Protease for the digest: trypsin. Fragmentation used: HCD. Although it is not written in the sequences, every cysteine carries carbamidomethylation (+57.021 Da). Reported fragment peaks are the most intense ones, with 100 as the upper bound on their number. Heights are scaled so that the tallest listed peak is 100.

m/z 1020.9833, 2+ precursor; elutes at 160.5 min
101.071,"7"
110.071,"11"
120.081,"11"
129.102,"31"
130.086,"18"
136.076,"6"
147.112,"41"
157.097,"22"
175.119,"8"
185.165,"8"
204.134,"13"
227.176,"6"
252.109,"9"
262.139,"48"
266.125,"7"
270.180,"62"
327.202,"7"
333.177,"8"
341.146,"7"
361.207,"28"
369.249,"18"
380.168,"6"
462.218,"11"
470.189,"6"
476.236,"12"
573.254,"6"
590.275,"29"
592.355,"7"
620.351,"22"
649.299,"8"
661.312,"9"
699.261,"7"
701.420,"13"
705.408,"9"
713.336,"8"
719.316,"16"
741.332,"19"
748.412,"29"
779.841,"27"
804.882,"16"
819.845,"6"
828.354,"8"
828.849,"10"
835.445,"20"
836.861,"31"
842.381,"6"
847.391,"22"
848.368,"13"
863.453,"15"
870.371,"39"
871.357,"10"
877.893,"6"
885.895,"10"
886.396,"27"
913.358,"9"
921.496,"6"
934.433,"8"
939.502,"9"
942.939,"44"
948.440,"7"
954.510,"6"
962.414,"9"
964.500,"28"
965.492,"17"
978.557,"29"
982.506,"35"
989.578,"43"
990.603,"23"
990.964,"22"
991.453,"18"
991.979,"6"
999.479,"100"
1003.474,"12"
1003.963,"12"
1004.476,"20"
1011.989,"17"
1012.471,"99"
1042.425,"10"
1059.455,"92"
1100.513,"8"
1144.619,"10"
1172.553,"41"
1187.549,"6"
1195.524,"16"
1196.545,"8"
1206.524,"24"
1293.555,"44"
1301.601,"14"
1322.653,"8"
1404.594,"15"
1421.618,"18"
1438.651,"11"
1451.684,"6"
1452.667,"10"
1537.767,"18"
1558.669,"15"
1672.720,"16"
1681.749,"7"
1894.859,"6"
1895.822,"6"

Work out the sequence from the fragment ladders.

Precursor: m/z 1020.9833; charge: 2+; neutral mass: 2039.952 Da.

With water plus a proton (19.018) as the starting point, the y ladder from the C-terminus reads:
y1 147.112: +128.094 = K
y2 262.139: +115.027 = D
y3 361.207: +99.068 = V
y4 476.236: +115.029 = D
y5 590.275: +114.039 = N
y6 719.316: +129.041 = E
y7 848.368: +129.052 = E
y8 962.414: +114.046 = N
y9 1059.455: +97.041 = P
y10 1206.524: +147.069 = F
y11 1293.555: +87.031 = S
y12 1421.618: +128.063 = Q
y13 1558.669: +137.051 = H
y14 1672.720: +114.051 = N
The last y ion falls 368.24 short of MH+, which corresponds to a gap, not read here

b series, read from the N-terminus, beginning at a proton (1.007):
b? 157.097: +156.090 = a mass that would fit R, or G + V
b? 270.180: +113.083 = L/I
b? 369.249: +99.069 = V
b? 620.351: +251.102 = a mass that would fit H + N
b? 748.412: +128.061 = Q
b? 835.445: +87.033 = S
b? 982.506: +147.061 = F
b? 1322.653: +340.147 = a gap, not read here
b? 1451.684: +129.031 = E
b? 1894.859: +443.175 = a gap, not read here
From the final b ion to the full peptide (MH+, water subtracted): 128.09 = K

Sequence with mass gaps: [gap 156.090]LVNHQSFPNEENDVDK. Mass does not tell L from I, so L stands for either.

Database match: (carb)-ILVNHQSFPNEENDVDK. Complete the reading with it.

- (carb)-I: calculated 156.090, observed 156.090
Calculated mass 2039.955 Da; observed 2039.952 Da.

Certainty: 0.99
Peak identities: 101.071 Q immonium; 110.071 H immonium; 120.081 F immonium; 129.102 a1; 130.086 y1-17; 147.112 y1; 157.097 b1; 252.109 int NH; 262.139 y2; 266.125 int HQ; 270.180 b2; 327.202 int LVN; 341.146 int PNE; 361.207 y3; 369.249 b3; 380.168 int NHQ; 470.189 int PNEE; 476.236 y4; 573.254 y5-17; 590.275 y5; 592.355 a5; 620.351 b5; 699.261 int PNEEND; 719.316 y6; 748.412 b6; 779.841 y13(2+); 828.354 y14-17(2+); 828.849 y14-17(2+) iso1; 835.445 b7; 836.861 y14(2+); 848.368 y7; 877.893 y15-17(2+); 886.396 y15(2+); 934.433 y16-17(2+); 942.939 y16(2+); 954.510 a8; 962.414 y8; 964.500 b8-18; 965.492 b8-17; 982.506 b8; 1011.989 p-18(2+); 1012.471 p-17(2+); 1042.425 y9-17; 1059.455 y9; 1206.524 y10; 1293.555 y11; 1322.653 b11; 1404.594 y12-17; 1421.618 y12; 1451.684 b12; 1558.669 y13; 1672.720 y14; 1894.859 b16